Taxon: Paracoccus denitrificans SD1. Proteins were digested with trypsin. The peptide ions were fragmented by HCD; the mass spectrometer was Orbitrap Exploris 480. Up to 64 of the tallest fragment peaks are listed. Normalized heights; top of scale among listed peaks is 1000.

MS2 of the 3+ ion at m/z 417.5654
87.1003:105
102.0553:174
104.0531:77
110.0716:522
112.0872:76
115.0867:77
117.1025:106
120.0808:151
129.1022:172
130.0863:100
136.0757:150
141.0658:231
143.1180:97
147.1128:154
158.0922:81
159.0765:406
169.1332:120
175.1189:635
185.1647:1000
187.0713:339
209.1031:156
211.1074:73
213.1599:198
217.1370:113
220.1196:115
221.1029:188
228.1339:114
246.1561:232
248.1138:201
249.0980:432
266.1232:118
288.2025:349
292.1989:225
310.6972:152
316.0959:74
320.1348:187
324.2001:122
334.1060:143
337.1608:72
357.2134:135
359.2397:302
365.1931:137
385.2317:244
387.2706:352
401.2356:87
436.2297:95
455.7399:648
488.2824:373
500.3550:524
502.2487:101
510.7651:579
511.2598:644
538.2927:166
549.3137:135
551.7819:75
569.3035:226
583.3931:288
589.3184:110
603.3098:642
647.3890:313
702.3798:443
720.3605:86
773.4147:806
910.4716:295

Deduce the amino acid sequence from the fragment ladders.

The 3+ precursor ion, m/z 417.5654, has neutral mass 1249.674 Da.

Series: y; read from: C-terminus; start: water plus a proton (19.018):
y1 175.1189: +156.1011 = R
y2 246.1561: +71.0372 = A
y3 359.2397: +113.0836 = L/I
y4 488.2824: +129.0427 = E
y5 603.3098: +115.0274 = D
y6 702.3798: +99.0700 = V
y7 773.4147: +71.0349 = A
y8 910.4716: +137.0569 = H
Step from the last y ion to MH+: 340.21 = a stretch that the mass alone does not identify

With a proton (1.007) as the starting point, the b ladder from the N-terminus reads:
b2 213.1599: +212.1526 = a gap consistent with L/I + V
b? 549.3137: +336.1538 = a stretch that the mass alone does not identify

b 213.1599 plus y 910.4716 differs from the neutral mass plus two protons by 128.06 = Q

Sequence with mass gaps: (212.1526 Da)QHAVDELAR. Any L could be I.

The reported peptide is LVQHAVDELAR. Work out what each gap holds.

212.1526: LV, 212.152 by calculation
Whole peptide: calculated 1249.678 Da, measured 1249.674.

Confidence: high
Fragment ions: y1 175.12, y2 246.16, y3 359.24, y4 488.28, y5 603.31, y6 702.38, y7 773.41, y8 910.47, y8^2 455.74, y10^2 569.30, b2 213.16, b5 549.31, y1-NH3 158.09, y9-H2O^2 510.77, y9-NH3^2 511.26, a2 185.16, int(HA) 209.10, int(VQ) 228.13, int(QH) 266.12, int(QHA) 337.16, int(VQH) 365.19, int(VQHA) 436.23, immonium E 102.06, immonium H 110.07, immonium R-NH3 112.09